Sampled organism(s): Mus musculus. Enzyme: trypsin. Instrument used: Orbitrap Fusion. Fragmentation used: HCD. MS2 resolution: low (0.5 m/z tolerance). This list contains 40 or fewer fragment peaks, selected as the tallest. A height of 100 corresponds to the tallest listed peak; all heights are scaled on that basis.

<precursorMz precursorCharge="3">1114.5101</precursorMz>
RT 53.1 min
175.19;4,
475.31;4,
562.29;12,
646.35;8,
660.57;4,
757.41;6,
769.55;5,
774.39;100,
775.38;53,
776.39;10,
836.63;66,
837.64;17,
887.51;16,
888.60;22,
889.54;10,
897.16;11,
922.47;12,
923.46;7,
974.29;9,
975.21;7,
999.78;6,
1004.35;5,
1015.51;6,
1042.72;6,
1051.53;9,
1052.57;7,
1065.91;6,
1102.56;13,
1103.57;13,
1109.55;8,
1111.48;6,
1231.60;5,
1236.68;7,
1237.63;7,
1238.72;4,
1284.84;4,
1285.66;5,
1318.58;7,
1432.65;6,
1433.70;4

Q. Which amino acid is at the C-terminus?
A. The residue is arginine (R).

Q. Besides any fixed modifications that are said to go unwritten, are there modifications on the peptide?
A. No, there is none to report.

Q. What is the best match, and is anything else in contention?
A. TRSWDYIEGQTEATATVNSESQIPDSNGER
Chance of being right: 99%

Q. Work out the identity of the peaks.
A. 175.19 [y1] | 475.31 [y4] | 562.29 [y5] | 646.35 [b5] | 769.55 [b13^2+] | 774.39 [y7] | 775.38 [y7 isotope] | 887.51 [y8] | 897.16 [b16-18^2+] | 922.47 [b7] | 923.46 [b7 isotope] | 1015.51 [y9] | 1051.53 [b8] | 1052.57 [b8 isotope] | 1102.56 [y10] | 1111.48 [b20-18^2+] | 1231.60 [y11] | 1236.68 [b10] | 1284.84 [b23^2+] | 1318.58 [y12] | 1432.65 [y13] | 1433.70 [y13 isotope]

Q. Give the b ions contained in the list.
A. b5, b7, b8, b10, b13 and b23.

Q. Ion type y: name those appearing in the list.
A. y1, y4, y5, y7, y8, y9, y10, y11, y12 and y13.

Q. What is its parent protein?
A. Rho GTPase-activating protein 21 (Arhgap21, Q6DFV3), residues 488 to 517.

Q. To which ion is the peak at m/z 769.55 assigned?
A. At m/z 769.55 the ion is b13^2+, which denotes the first 13 residues (TRSWDYIEGQTEA), charge 2+.